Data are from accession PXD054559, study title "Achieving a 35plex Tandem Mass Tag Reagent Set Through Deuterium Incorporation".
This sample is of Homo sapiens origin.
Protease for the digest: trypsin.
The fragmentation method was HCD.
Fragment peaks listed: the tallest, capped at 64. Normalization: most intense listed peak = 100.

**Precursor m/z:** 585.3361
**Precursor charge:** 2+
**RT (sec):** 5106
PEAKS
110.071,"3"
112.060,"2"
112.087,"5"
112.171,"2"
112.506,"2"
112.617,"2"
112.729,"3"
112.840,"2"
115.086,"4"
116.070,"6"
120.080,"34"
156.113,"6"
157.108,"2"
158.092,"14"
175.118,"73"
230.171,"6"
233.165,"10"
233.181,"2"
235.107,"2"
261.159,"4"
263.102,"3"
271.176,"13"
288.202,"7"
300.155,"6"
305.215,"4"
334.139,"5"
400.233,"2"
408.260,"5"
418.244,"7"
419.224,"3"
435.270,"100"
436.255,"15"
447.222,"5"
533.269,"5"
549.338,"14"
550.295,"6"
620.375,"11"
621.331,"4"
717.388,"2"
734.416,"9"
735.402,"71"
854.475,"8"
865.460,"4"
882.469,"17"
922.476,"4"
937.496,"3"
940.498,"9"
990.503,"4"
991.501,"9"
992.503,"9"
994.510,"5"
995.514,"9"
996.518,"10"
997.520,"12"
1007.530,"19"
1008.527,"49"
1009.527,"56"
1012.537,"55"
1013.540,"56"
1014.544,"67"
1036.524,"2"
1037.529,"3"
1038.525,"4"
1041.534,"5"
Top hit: (tmtpro)-MIADFLR
Est. probability: 0.50
Could also be: (tmtpro)-MLADFLR (0.50)
Observed mass: 1168.658 Da
Fragment matches for the first candidate: 435.270: y(3), 175.118: y(1), 735.402: b(4), 120.080: immonium F, 882.469: b(5), 436.255: b(1), 158.092: y(1)-17, 549.338: b(2), 271.176: y(2)-17, 620.375: b(3), 233.165: internal FL-28, 734.416: y(6), 854.475: a(5), 418.244: y(3)-17, 288.202: y(2), 300.155: internal IAD, 550.295: y(4), 533.269: y(4)-17, 112.087: immonium R-17, 447.222: internal IADF, 334.139: internal ADF, 408.260: a(1), 261.159: internal FL, 305.215: tag ion, 621.331: y(5), 263.102: internal DF, 235.107: internal DF-28, 157.108: y(1)-18, 717.388: b(4)-18